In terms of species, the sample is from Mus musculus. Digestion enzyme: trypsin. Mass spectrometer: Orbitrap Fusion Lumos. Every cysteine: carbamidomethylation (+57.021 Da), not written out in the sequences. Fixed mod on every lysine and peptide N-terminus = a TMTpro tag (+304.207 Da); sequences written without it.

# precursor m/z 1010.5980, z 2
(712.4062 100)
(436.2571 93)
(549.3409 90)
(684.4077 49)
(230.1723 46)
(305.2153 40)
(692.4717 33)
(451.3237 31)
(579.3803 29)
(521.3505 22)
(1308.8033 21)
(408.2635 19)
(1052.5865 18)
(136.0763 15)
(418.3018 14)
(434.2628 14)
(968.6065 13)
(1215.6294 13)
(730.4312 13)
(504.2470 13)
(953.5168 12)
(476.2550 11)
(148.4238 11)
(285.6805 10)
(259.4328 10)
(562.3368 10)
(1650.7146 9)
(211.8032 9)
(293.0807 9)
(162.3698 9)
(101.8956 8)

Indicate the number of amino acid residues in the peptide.
Peptide length = 12 residues.

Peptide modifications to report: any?
None to report.

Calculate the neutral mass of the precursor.
The m/z less the proton mass (1.00728), all multiplied by 2, is 2019.181 Da.

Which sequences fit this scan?
* MLYPGSVYLLQK [0.99]

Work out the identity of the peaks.
712.4062: b3 | 436.2571: b1 | 549.3409: b2 | 684.4077: a3 | 305.2153: intact tag | 692.4717: y3 | 451.3237: y1 | 579.3803: y2 | 521.3505: a2 | 1308.8033: y9 | 408.2635: a1 | 1052.5865: b7 | 136.0763: immonium Y | 968.6065: y5 | 1215.6294: b8 | 504.2470: internal PGSVY | 953.5168: b6